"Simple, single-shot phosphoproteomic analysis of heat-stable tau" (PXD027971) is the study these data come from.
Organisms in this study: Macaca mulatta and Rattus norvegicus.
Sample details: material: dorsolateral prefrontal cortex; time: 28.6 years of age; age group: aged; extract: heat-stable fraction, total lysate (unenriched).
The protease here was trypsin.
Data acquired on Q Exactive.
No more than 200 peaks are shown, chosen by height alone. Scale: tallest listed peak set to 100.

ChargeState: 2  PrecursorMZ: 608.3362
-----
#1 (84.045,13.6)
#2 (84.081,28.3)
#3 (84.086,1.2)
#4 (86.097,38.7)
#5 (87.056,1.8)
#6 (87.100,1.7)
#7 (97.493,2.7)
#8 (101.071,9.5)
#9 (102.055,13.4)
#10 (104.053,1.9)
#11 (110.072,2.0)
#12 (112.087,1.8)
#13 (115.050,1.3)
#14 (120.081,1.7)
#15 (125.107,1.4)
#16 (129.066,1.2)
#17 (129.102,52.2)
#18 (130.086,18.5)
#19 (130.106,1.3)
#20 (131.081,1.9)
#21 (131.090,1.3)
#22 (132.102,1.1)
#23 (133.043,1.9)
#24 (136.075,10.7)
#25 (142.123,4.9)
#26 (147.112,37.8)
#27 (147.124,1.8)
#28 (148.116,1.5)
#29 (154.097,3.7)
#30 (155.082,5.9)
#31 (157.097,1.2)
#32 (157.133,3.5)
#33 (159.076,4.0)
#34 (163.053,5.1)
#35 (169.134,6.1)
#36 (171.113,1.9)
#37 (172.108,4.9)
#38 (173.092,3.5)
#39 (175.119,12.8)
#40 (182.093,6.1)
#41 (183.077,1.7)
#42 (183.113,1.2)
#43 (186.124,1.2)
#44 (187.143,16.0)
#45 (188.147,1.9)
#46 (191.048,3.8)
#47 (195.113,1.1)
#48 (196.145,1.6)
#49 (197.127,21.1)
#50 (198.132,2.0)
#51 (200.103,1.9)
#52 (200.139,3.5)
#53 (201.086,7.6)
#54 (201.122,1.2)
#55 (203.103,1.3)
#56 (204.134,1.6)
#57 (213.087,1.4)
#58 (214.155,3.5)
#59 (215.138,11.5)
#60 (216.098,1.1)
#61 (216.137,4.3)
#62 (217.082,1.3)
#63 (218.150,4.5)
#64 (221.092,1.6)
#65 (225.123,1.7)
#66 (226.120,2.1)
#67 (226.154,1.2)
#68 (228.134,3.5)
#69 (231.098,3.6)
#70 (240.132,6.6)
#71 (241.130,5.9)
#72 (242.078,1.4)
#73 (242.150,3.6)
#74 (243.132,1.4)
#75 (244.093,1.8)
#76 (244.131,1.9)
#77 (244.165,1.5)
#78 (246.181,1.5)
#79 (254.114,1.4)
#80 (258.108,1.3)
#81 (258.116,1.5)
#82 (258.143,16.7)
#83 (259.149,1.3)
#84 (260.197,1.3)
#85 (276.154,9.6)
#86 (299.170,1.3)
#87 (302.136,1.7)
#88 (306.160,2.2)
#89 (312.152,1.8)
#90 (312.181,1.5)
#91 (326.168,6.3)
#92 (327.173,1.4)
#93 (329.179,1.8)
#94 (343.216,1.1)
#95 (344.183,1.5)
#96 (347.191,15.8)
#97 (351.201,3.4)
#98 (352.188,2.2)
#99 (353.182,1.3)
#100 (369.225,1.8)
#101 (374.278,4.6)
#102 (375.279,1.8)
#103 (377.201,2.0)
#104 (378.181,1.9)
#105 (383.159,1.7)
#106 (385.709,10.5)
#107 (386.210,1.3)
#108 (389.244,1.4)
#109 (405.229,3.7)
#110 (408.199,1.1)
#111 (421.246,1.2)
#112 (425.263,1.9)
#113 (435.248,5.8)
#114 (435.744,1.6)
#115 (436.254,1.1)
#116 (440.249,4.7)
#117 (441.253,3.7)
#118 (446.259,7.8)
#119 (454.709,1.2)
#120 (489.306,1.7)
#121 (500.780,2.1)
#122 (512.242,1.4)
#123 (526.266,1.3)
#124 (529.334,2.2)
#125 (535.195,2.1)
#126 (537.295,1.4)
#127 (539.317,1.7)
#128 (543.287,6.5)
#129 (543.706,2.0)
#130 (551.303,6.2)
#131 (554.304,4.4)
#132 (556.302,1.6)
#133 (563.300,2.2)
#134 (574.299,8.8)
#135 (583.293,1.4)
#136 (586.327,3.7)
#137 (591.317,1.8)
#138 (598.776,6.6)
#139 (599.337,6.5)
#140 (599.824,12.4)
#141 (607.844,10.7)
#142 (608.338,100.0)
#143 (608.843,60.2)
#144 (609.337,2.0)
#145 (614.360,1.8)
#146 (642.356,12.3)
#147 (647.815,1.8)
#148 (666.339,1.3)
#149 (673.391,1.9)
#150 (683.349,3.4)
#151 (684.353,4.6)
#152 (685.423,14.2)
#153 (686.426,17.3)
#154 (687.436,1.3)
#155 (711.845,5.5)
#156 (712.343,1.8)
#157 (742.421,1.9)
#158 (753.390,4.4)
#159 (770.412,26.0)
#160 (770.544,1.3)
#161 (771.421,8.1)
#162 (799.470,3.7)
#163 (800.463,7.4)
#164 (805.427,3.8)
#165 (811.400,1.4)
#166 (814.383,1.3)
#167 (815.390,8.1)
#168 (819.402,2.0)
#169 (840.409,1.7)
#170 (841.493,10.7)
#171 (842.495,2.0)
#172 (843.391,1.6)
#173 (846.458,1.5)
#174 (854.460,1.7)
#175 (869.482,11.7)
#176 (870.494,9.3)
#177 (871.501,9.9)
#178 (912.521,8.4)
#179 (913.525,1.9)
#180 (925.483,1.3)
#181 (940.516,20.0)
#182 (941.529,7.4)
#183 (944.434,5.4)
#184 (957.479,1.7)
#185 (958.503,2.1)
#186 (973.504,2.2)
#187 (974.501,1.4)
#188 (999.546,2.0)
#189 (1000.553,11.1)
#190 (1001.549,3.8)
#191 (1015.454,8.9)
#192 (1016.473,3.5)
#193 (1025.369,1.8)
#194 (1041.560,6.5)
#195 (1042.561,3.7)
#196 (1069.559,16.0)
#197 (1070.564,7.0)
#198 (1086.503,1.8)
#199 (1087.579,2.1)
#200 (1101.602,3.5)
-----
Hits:
1. TREGVVQVAEK (secure, 99%)
Molecular formula: C51H90N16O18; Share of listed intensity explained: 50%; Bond coverage: 6 of 10; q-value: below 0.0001; Protein's organism: Macaca mulatta; Residues the ladder does not order: T1-V5
Assignments:
| m/z | ion |
|---|---|
| 84.05 | imm. E-H2O |
| 84.08 | imm. K-NH3 |
| 101.07 | imm. Q |
| 102.06 | imm. E |
| 112.09 | imm. R-NH3 |
| 129.10 | y1-H2O |
| 130.09 | y1-NH3 |
| 130.11 | y1-H2O+i |
| 131.09 | y1-NH3+i |
| 147.11 | y1 |
| 148.12 | y1+i |
| 241.13 | b2-NH3 |
| 258.14 | y2-H2O |
| 259.15 | y2-H2O+i |
| 276.15 | y2 |
| 299.17 | int(QVA) |
| 329.18 | y3-H2O |
| 347.19 | y3 |
| 377.20 | b7-NH3^2 |
| 385.71 | b7^2 |
| 386.21 | b7^2+i |
| 435.25 | b8^2 |
| 446.26 | y4 |
| 543.29 | b5 |
| 556.30 | y5-H2O |
| 599.34 | p-H2O^2 |
| 599.82 | p-NH3^2 |
| 608.34 | p^2 |
| 608.84 | p^2+i |
| 614.36 | a6 |
| 642.36 | b6 |
| 673.39 | y6 |
| 742.42 | a7 |
| 753.39 | b7-NH3 |
| 770.41 | b7 |
| 771.42 | b7+i |
| 869.48 | b8 |
| 912.52 | a9 |
| 913.53 | a9+i |
| 940.52 | b9 |
| 1041.56 | a10 |
| 1042.56 | a10+i |
| 1069.56 | b10 |
| 1070.56 | b10+i |
Probably mixed in: LTEANPVDKVK (2+, m/z 607.34): b2 215.14, y2 246.18, b3 344.18, y3 374.28, y6 685.42, y7 799.47, b8 840.41, y9 999.55